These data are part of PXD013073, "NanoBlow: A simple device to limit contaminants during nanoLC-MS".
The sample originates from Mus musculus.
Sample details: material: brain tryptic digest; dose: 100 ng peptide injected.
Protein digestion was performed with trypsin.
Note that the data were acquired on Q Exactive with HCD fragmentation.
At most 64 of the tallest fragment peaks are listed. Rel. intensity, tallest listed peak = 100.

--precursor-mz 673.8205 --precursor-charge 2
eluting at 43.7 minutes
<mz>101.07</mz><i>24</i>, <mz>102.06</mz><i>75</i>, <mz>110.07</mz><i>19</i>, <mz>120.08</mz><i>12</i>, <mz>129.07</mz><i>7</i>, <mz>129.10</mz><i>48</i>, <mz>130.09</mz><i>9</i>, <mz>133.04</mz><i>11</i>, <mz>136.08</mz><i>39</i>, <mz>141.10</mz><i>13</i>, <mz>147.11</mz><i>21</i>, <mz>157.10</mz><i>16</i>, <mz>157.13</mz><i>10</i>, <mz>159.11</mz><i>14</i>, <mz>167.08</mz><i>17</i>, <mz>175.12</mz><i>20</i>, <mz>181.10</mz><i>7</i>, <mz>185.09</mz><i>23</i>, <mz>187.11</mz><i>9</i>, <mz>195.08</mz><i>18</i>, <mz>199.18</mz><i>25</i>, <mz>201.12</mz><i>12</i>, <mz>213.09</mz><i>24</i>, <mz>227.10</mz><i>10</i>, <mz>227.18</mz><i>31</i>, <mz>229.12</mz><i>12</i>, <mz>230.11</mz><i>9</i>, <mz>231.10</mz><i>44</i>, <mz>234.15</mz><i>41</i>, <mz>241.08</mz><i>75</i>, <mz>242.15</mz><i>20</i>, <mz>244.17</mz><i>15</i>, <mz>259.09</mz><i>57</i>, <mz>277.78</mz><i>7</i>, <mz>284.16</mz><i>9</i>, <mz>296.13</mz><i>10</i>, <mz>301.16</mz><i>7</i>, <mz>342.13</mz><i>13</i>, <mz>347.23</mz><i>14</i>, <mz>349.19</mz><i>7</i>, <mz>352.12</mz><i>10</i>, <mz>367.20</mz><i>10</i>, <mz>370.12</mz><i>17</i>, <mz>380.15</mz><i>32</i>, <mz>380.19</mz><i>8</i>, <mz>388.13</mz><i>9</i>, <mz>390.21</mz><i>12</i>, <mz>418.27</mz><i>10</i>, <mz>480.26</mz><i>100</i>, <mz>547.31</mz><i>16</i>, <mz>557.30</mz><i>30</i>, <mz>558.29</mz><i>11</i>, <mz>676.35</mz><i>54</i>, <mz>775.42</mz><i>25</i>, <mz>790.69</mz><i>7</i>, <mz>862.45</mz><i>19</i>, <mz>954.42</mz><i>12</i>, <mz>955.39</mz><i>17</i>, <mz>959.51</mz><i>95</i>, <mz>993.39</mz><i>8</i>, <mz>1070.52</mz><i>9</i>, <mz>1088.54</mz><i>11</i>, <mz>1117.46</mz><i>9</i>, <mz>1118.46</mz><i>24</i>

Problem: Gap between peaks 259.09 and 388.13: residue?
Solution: For a gap of 129.04, the match is glutamate (E), with residue mass 129.04.

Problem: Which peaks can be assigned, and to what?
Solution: {"a1": 102.06, "y1-18": 129.10, "y1-17": 130.09, "y1": 147.11, "int PS-28": 157.10, "int SV-28": 159.11, "int PS-18": 167.08, "int PS": 185.09, "int SV": 187.11, "int LS": 201.12, "int EP": 227.10, "int VE": 229.12, "a2": 231.10, "y2": 234.15, "b2-18": 241.08, "b2": 259.09, "int PSV": 284.16, "y3": 347.23, "b3-18": 370.12, "b3": 388.13, "y4": 418.27, "y9^2+": 480.26, "y5": 547.31, "y6": 676.35, "y7": 775.42, "y8": 862.45, "y9": 959.51, "y10": 1088.54}

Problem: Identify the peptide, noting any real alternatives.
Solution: EEEPSVEEALSK (99%)

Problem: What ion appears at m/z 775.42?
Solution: The ion at m/z 775.42 is y7, corresponding to the last 7 residues (VEEALSK), charge 1+.